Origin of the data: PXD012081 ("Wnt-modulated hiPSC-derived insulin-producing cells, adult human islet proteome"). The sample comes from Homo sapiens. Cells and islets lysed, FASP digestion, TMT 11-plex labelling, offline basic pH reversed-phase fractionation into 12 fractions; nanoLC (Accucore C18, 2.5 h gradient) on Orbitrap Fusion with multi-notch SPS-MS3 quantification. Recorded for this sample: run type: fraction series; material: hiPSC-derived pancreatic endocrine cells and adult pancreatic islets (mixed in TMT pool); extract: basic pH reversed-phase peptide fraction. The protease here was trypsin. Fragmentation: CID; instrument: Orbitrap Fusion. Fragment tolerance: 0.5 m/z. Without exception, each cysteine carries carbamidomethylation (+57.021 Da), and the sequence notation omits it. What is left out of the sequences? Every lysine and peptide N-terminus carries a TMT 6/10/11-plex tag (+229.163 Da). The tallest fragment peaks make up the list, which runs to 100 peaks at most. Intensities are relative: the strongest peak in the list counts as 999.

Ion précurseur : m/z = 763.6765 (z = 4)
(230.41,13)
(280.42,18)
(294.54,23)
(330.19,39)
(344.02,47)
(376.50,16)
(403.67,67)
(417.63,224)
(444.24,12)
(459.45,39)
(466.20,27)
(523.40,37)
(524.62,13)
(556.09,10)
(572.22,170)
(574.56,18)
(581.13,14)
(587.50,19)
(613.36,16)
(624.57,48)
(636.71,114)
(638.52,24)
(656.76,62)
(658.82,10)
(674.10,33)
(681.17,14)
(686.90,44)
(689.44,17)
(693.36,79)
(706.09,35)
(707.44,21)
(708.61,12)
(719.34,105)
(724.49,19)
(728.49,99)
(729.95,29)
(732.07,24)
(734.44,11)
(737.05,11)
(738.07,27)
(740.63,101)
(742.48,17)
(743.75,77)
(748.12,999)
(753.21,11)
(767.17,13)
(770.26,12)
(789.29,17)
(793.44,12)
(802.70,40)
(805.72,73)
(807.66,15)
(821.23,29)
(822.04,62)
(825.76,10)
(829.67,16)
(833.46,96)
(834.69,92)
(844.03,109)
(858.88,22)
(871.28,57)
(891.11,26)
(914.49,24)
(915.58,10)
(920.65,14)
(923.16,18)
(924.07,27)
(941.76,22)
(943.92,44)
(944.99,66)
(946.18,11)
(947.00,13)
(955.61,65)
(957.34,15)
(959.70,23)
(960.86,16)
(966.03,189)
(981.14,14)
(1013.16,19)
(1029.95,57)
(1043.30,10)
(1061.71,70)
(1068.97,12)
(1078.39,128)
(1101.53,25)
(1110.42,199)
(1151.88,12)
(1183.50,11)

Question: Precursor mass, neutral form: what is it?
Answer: M = (m/z − 1.00728) × 4 = 3050.677 Da.

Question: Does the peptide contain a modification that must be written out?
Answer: Yes. Reportable: oxidation on M17.

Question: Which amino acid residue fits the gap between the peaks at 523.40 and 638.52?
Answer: The peaks are 115.12 apart, matching aspartate (D) with residue mass 115.03.

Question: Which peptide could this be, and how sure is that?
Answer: KVFPPDEIEQVSNKDDM(+15.99)K (confidence 0.99)

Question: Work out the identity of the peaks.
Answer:
ion	m/z
b3++	417.63
y2	523.40
b6++	572.22
b7++	636.71
y3	638.52
y8++	706.09
y15+++	740.63
b9-H2O++	748.12
b3	833.46
b16+++	844.03
b11++	871.28
y11++	891.11
b12++	914.49
y12++	955.61
y14++	1061.71
y15++ or y5	1110.42

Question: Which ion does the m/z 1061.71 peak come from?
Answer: m/z 1061.71 is labelled y14++, which refers to the last 14 residues (PDEIEQVSNKDDMK), charge 2+.

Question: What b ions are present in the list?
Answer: b3, b6, b7, b11, b12 and b16.

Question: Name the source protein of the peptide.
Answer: Mitochondrial carrier homolog 1 (MTCH1, Q9NZJ7), residues 171 to 188.